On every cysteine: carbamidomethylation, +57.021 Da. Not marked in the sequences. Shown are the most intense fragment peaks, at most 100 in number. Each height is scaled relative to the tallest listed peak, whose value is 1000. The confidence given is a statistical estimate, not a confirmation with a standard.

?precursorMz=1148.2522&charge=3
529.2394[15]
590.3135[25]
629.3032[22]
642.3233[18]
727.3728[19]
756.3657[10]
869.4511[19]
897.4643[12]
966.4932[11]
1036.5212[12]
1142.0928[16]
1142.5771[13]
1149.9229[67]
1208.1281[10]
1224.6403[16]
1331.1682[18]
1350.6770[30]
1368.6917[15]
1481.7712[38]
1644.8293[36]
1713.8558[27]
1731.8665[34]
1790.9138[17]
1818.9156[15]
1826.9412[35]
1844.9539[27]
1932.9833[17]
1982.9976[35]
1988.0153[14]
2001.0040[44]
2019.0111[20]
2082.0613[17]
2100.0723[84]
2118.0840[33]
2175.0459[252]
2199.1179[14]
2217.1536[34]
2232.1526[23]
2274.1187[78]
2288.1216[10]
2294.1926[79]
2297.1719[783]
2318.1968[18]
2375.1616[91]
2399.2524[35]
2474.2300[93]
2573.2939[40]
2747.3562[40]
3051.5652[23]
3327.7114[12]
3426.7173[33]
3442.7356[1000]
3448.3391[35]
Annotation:
529.2394 b4
642.3233 b5
756.3657 b6
869.4511 b7
1142.5771 precursor-NH3³⁺
1818.9156 y15
3051.5652 y27
3327.7114 y29
3442.7356 precursor
Possible identities:
1. DYIHINIGALELSANHNILQIVDVCHDVEK, 90%
Molecular formula: C151H240N42O48S
Precursor error: -0.1 ppm
Intensity explained: 32%
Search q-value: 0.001
Protein: Probable ATP-dependent RNA helicase DDX5 (Ddx5, Q61656)
Position in protein: 296-325
Residues whose order the peaks leave open: Y2-I3, G8-N15, H16-K30

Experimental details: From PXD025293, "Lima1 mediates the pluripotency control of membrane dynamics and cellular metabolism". The sample originates from Mus musculus. Sample details: treatment: proximity-dependent biotinylation of Lima1 interactors; extract: anti-biotin antibody enrichment of biotinylated peptides. Cleavage enzyme: trypsin. Measured on timsTOF Pro. The peak lists were processed by MaxQuant, which moves fragments of known charge to their 1+ m/z.